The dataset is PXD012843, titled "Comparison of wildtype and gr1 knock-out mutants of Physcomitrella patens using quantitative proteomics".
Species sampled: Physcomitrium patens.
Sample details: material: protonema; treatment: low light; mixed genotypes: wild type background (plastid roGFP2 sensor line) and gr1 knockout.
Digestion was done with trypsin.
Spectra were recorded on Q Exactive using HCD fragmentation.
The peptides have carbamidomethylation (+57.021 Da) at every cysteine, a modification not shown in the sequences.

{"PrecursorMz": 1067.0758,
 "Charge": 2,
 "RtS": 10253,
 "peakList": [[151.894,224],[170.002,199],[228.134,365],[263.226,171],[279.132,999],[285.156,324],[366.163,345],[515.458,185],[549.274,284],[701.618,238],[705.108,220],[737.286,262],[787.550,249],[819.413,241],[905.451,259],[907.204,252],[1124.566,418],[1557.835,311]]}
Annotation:
  279.132 y2
  1124.566 y11
  228.134 b2
  366.163 y3
  285.156 b3
  1557.835 b16
  549.274 int PGHGTV
Plausible peptides:
1. NIGIGLDQVVPGHGTVPLSPY | probable, 90%
Modified residues: none; Bond coverage: 6 of 20; Protein: 30S ribosomal protein 3, chloroplastic (LOC112293724, A0A2K1J6X4); Position in protein: 113-133; Species: Physcomitrium patens; Measured neutral mass: 2132.137 Da; Specificity: one end was not made by the enzyme